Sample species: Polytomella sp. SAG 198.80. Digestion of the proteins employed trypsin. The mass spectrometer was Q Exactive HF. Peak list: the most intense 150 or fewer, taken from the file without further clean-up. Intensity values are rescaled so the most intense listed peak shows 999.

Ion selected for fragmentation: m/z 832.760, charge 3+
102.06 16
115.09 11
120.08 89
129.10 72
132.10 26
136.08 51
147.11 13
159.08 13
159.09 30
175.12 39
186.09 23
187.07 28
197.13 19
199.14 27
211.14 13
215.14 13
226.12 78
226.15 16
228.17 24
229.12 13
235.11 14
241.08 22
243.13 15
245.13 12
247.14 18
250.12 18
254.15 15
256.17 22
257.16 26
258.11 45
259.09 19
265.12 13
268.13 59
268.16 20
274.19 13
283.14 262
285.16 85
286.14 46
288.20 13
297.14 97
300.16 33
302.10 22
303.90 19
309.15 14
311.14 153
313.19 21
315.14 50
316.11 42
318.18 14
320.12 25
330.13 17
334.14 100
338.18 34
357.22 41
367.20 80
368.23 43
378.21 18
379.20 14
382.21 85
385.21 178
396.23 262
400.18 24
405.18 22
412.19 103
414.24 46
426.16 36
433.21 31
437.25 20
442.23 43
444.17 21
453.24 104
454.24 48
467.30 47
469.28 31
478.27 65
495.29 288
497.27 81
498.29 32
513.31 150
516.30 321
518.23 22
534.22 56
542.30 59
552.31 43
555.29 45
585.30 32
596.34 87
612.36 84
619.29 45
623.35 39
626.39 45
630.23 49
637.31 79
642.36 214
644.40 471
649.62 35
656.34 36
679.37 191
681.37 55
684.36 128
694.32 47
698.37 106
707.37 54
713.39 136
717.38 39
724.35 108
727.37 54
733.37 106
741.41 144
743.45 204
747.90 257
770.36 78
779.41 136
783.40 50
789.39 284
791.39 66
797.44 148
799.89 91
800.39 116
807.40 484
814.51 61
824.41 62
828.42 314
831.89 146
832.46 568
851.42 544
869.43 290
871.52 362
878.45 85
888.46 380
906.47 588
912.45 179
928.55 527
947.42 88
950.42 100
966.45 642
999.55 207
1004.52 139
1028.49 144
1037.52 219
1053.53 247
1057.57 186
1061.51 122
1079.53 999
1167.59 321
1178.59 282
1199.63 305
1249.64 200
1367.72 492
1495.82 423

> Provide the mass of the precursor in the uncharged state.
The expression (m/z − 1.00728) × 3 evaluates to 2495.258 Da.

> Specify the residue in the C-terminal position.
Leucine or isoleucine (L/I).

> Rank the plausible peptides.
FYTPQGLVFADAEEGGAVKPSTVL
P(correct): 0.99

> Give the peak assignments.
[(102.06, "imm(E)"), (120.08, "imm(F)"), (132.10, "y1"), (136.08, "imm(Y)"), (186.09, "int. GGA"), (258.11, "int. ADA"), (268.13, "int. PST-18"), (283.14, "a2"), (285.16, "int. GGAV"), (286.14, "int. PST"), (311.14, "b2"), (313.19, "int. KPS"), (316.11, "int. DAE"), (318.18, "int. VFA"), (330.13, "int. AEE"), (334.14, "int. FAD"), (396.23, "int. PQGL"), (405.18, "int. FADA"), (412.19, "b3"), (414.24, "int. KPST"), (433.21, "int. VFAD"), (495.29, "int. PQGLV"), (498.29, "y5-18"), (516.30, "y5"), (619.29, "b5-18"), (642.36, "int. PQGLVF"), (644.40, "y6"), (694.32, "b6"), (789.39, "b7-18"), (807.40, "b7"), (814.51, "y8"), (871.52, "y9"), (888.46, "b8-18"), (906.47, "b8"), (928.55, "y10")]
Likely co-fragmented peptide: AAIELYSALESAVEAK (2+, m/z 832.94): y1 147.11, b3 256.17, b4 385.21, y7 733.37, y10 1004.52, y11 1167.59